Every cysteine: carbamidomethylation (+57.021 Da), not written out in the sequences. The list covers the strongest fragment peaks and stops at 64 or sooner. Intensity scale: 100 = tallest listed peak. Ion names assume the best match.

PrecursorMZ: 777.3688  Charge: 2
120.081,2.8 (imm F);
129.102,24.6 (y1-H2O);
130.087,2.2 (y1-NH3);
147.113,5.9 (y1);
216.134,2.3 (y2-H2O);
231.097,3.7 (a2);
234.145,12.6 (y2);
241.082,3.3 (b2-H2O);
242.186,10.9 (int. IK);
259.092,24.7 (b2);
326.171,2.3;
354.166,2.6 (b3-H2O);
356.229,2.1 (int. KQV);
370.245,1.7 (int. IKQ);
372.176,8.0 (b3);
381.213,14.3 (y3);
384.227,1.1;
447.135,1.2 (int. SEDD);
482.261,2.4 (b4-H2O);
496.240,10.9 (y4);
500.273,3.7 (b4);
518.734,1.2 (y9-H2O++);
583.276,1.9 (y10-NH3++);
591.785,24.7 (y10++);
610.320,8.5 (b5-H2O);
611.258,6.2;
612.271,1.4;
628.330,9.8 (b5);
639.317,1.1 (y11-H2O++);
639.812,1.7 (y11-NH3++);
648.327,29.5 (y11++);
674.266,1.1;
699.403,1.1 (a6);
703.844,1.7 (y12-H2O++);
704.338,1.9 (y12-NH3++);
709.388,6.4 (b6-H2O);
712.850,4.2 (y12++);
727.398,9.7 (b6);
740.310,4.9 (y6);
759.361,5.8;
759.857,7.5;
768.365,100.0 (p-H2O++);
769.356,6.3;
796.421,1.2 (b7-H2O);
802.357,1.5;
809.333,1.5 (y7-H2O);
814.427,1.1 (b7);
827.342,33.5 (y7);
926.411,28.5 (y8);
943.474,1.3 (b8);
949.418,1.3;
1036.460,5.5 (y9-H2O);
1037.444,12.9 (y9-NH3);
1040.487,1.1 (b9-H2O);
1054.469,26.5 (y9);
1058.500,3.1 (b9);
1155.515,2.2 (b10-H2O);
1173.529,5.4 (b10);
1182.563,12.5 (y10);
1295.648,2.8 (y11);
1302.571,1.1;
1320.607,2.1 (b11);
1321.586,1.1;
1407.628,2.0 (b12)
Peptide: EEIKQVSEDDFSK [99%]
Theoretical neutral mass: 1552.7257 Da
Cleavages seen: 12 of 12
Neutral mass: 1552.723 Da
Order taken from the database: none

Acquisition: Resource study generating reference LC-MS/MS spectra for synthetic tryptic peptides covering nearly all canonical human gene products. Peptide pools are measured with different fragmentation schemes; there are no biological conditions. How were the ions fragmented? By HCD. The sample consists of synthetic peptides.